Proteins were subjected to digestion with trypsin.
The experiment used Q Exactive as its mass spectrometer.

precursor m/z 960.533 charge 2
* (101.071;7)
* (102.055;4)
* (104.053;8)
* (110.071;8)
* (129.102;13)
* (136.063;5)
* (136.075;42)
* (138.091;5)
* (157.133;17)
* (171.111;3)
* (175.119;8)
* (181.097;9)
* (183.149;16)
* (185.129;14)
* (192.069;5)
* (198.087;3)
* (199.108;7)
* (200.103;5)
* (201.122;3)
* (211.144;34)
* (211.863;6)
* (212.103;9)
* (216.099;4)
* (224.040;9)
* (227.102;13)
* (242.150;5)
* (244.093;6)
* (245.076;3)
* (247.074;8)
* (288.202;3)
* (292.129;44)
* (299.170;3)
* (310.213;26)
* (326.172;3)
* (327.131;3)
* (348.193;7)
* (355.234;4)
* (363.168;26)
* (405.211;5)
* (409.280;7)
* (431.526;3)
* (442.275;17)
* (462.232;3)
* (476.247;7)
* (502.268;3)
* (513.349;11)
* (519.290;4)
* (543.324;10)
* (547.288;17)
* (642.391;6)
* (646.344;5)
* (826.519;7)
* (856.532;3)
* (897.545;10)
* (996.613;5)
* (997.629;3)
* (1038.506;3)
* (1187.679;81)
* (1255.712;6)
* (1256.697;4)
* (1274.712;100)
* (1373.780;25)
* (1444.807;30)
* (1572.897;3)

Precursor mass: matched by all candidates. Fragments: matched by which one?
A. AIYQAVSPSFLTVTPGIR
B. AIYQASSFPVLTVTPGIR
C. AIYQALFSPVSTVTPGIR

Best fit: A
Matched b and y ions per candidate: 16 for A, 13 for B and 12 for C.

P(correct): 0.99
Ion assignments: 101.071 imm. Q; 136.075 imm. Y; 157.133 a2; 171.111 internal-AV; 175.119 y1; 181.097 internal-TP-18; 185.129 b2; 199.108 internal-TP; 200.103 internal-QA; 201.122 internal-TV; 288.202 y2; 292.129 internal-YQ; 299.170 internal-QAV; 348.193 b3; 363.168 internal-YQA; 405.211 internal-IYQ; 442.275 y4; 462.232 internal-YQAV; 476.247 b4; 519.290 a5; 543.324 y5; 547.288 b5; 642.391 y6; 646.344 b6; 856.532 y8; 1187.679 y11; 1256.697 y12-18; 1274.712 y12; 1373.780 y13; 1444.807 y14; 1572.897 y15